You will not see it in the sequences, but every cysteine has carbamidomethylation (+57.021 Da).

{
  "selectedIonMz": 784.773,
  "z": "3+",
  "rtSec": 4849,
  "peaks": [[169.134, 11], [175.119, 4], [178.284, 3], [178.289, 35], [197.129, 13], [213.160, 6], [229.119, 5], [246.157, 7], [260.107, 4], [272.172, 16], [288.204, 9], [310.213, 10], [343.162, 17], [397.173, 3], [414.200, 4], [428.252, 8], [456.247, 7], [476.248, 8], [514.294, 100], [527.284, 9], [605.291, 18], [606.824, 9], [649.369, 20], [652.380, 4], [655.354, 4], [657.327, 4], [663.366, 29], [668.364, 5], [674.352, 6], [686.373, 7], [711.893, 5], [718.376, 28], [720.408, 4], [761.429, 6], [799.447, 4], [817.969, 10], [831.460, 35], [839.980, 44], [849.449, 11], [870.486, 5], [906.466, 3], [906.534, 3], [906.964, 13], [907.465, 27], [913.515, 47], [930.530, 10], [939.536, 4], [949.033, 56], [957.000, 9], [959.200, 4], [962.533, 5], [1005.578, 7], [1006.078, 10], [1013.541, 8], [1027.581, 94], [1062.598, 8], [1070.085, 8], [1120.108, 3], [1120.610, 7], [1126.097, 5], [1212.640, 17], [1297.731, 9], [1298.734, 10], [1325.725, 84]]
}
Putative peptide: LDNLAFPLRDGIPVLLETEAR (prob. 99%)
Modifications: none; Chemical formula: C106H174N28O32; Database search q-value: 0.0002; Source protein: UPF0434 protein YcaR (ycaR, P0AAZ9); Protein positions: 31-51; Protein's organism: Escherichia coli; Precursor neutral mass: 2351.297 Da; Order taken from the database: P7-G11, T18-E19
Annotation: 169.134 = int PV-CO | 175.119 = y1 | 197.129 = int PV | 213.160 = int VL | 229.119 = b2 | 246.157 = y2 | 310.213 = int IPV | 343.162 = b3 | 414.200 = int DNLA | 428.252 = a4 | 456.247 = b4 | 476.248 = y4 | 514.294 = y9²⁺ | 527.284 = b5 | 605.291 = y5 | 606.824 = b11²⁺ | 652.380 = int PLRDGI | 657.327 = b6-NH3 | 663.366 = b12²⁺ | 674.352 = b6 | 711.893 = b13²⁺ | 718.376 = y6 | 761.429 = b14²⁺ | 817.969 = b15²⁺ | 831.460 = y7 | 839.980 = y15²⁺ | 913.515 = y16²⁺ | 930.530 = y8 | 949.033 = y17²⁺ | 1005.578 = y18²⁺ | 1006.078 = y18²⁺ isotope | 1027.581 = y9 | 1062.598 = y19²⁺ | 1120.108 = y20²⁺ | 1120.610 = y20²⁺ isotope | 1212.640 = b11 | 1297.731 = a12 | 1298.734 = a12 isotope | 1325.725 = b12

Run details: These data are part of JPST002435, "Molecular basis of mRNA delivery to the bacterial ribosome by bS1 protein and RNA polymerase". The origin of the sample is Escherichia coli. Sample details: fraction: peptide SEC fraction 7. Proteolysis was carried out with trypsin. For these measurements the instrument was Orbitrap Fusion Lumos and fragmentation was done by HCD.